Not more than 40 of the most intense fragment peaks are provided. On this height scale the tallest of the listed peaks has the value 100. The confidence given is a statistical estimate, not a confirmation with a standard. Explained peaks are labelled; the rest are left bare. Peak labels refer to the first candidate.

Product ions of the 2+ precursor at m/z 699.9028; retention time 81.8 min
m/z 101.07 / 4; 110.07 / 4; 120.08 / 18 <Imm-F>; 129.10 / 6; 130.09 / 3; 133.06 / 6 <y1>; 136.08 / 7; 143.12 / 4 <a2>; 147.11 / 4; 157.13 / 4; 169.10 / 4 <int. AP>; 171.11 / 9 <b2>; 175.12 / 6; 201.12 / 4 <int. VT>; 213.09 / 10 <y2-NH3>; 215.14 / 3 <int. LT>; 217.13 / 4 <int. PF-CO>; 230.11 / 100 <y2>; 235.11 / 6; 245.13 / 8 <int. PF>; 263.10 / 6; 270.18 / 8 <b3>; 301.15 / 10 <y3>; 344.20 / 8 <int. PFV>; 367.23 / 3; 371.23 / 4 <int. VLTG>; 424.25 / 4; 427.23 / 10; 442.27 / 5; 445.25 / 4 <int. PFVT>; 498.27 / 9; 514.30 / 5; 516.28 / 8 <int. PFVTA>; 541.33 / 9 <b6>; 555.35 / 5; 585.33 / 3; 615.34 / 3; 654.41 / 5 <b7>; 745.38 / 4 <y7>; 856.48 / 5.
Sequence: VAVLTGLPFVTAPN - secure
Calculated monoisotopic mass: 1397.7919 Da
Error: -0.6 ppm
Cleavages seen: 7 of 13
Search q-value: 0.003
From protein: Fumarate hydratase, mitochondrial (FH, Q148D3)
Residues whose order the peaks leave open: V1-A2, L4-G6, P8-T11

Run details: Species: Bos taurus. Recorded for this sample: strain: German Holstein; material: kidney cortex and medulla; medium: total mixed ration, 15% crude protein. Protease for the digest: trypsin. Run on Q Exactive HF.